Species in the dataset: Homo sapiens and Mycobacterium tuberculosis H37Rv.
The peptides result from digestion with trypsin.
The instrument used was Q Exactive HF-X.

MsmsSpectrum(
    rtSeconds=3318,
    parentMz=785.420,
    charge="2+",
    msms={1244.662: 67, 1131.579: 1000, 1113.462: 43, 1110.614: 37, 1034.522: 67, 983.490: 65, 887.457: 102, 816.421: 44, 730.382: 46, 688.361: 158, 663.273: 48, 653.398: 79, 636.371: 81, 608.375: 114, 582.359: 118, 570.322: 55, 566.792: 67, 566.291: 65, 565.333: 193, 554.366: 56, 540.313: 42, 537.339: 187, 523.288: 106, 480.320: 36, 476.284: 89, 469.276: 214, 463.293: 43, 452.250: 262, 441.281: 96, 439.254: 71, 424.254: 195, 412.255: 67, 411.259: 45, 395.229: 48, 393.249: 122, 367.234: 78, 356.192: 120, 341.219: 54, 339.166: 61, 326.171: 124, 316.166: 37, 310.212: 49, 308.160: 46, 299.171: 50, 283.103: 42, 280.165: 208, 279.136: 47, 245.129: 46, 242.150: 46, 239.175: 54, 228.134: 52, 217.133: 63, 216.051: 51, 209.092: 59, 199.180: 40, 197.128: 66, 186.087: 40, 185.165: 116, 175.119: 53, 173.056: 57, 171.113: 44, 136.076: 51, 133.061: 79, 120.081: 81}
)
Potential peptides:
1) EPVIPFAQPDSLTR	firm
Mods: none
Calculated monoisotopic mass: 1568.8199 Da
Matched intensity: 37%
Bond coverage: 8 of 13
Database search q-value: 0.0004
Protein: Iron-sulfur cluster carrier protein (mrp, P9WJN7)
Residues: 105-118
Order not fixed by the main ion series: E1-V3, P9-D10, S11-T13
Peaks accounted for:
ion	m/z
immonium F	120.08
y1	175.12
b2-H2O	209.09
b3-H2O	308.16
internal PVI	310.21
internal PFA	316.17
b3	326.17
a4	411.26
b4	439.25
y4	476.28
y10++	566.29
y10++ iso1	566.79
y6	688.36
y7	816.42
y8	887.46
y9	1034.52
y10	1131.58
y11	1244.66